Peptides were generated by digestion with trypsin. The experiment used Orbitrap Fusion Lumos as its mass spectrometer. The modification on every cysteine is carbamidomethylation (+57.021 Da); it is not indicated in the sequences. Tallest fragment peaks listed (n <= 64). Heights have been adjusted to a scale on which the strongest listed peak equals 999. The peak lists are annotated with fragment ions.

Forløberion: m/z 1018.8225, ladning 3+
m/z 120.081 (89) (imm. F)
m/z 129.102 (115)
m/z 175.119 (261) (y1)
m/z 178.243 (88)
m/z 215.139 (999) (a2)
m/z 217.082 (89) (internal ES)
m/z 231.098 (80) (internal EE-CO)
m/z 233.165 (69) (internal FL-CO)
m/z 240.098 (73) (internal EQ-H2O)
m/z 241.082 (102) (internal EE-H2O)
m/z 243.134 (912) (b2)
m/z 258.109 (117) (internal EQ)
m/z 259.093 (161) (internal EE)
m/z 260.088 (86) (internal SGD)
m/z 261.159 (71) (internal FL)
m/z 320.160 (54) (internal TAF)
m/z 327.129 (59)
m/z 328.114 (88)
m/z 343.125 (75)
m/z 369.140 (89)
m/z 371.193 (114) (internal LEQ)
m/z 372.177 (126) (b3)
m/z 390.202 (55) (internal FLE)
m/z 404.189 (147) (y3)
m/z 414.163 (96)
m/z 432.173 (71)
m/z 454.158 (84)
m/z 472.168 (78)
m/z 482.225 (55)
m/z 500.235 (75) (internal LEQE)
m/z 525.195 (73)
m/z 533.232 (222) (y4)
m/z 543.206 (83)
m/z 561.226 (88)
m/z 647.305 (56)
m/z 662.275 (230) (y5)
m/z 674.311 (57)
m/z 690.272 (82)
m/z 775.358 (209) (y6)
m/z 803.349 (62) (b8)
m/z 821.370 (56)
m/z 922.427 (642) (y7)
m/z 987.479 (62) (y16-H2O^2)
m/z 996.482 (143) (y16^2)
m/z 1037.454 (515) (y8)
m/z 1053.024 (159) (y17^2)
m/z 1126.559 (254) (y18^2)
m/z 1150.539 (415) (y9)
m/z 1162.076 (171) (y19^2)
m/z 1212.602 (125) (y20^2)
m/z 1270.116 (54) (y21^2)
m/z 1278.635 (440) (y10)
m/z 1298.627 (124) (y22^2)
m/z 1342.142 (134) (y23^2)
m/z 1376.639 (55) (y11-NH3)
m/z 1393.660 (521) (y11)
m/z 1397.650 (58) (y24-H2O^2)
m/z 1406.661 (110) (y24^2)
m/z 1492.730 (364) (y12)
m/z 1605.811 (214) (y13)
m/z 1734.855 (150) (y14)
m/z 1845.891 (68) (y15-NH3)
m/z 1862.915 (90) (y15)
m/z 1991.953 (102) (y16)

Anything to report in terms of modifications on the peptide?
No.

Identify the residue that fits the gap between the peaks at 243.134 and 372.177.
The spacing comes out at 129.043. That corresponds to glutamate (E), residue mass 129.043.

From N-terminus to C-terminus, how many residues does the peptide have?
26 residues.

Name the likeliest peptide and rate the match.
1. IEESGDTAFLEQELVDKLDFLEENDR: 99%